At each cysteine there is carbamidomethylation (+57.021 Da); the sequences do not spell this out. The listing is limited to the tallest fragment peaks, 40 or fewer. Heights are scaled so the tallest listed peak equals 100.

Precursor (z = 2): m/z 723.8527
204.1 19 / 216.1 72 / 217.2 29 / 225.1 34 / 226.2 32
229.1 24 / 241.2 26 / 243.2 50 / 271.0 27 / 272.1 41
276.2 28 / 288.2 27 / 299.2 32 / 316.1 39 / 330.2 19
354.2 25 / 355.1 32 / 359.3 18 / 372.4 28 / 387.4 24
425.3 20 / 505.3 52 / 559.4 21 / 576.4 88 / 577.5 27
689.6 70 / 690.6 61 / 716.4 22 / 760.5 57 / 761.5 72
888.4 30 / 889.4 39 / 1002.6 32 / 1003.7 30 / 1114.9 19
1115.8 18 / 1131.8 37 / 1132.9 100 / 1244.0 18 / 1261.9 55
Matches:
1. (ac)-MAAWGCVAALGAAR - low
Measured neutral mass: 1445.691 Da
Ion assignments:
204.1 19 = ? / 216.1 72 = ? / 217.2 29 = ? / 225.1 34 = ? / 226.2 32 = ?
229.1 24 = y2-NH3 / 241.2 26 = ? / 243.2 50 = ? / 271.0 27 = ? / 272.1 41 = ?
276.2 28 = ? / 288.2 27 = a3 / 299.2 32 = y3-H2O / 316.1 39 = b3 / 330.2 19 = ?
354.2 25 = ? / 355.1 32 = ? / 359.3 18 = ? / 372.4 28 = ? / 387.4 24 = ?
425.3 20 = ? / 505.3 52 = ? / 559.4 21 = b5 / 576.4 88 = ? / 577.5 27 = ?
689.6 70 = ? / 690.6 61 = ? / 716.4 22 = ? / 760.5 57 = ? / 761.5 72 = ?
888.4 30 = y9 / 889.4 39 = b8 / 1002.6 32 = ? / 1003.7 30 = ? / 1114.9 19 = ?
1115.8 18 = ? / 1131.8 37 = y11 / 1132.9 100 = ? / 1244.0 18 = ? / 1261.9 55 = ?

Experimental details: The sample comes from Homo sapiens. The sample: clinical group: normal; extract: chloroform/methanol precipitated protein, tryptic digest. Digestion protease: trypsin. What were the spectra measured on? Orbitrap Eclipse. The fragment scans are low resolution (about ±0.5 m/z).